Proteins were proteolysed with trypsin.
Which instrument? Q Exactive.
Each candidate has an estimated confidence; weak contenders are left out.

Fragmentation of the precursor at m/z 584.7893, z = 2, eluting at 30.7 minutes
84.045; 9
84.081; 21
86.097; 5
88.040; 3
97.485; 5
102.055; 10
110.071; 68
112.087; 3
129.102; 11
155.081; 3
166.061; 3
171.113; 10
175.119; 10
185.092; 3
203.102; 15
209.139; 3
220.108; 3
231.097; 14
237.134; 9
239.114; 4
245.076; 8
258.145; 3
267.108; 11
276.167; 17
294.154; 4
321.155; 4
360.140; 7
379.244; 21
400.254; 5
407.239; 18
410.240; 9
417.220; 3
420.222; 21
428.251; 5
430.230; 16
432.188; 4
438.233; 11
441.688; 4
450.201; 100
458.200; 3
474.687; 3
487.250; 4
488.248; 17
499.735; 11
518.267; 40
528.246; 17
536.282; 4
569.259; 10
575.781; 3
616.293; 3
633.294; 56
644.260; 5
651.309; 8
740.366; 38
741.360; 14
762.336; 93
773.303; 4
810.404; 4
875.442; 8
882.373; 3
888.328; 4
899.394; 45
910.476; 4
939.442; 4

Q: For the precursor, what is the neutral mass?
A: It is 1167.564 Da, since (m/z − 1.00728) × 2 gives that value.

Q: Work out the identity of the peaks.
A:
175.119	y1 +R
417.220	y3 +QN
518.267	y4 +T
633.294	y5 +D
762.336	y6 +E
899.394	y7 +H
450.201	y7++
499.735	y8++ +V
528.246	y9++ +G
171.113	b2 +LG
407.239	b4 +VH
536.282	b5 +E
651.309	b6 +D
882.373	y7-NH3
441.688	y7-NH3++
379.244	a4
575.781	precursor-H2O++
209.139	internal VH-CO
237.134	internal VH
239.114	internal HE-CO
245.076	internal ED
267.108	internal HE
294.154	internal GVH
84.045	E-H2O immonium
86.097	L/I immonium
88.040	D immonium
102.055	E immonium
110.071	H immonium
112.087	R-NH3 immonium

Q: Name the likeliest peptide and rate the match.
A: LGVHEDTQNR, probability 99%
Probably mixed in: ARDDADEDEEDPDTR [z=3] - y2 276.167, b4 458.200, y4 488.248, b6 644.260, b7 773.303, b8 888.328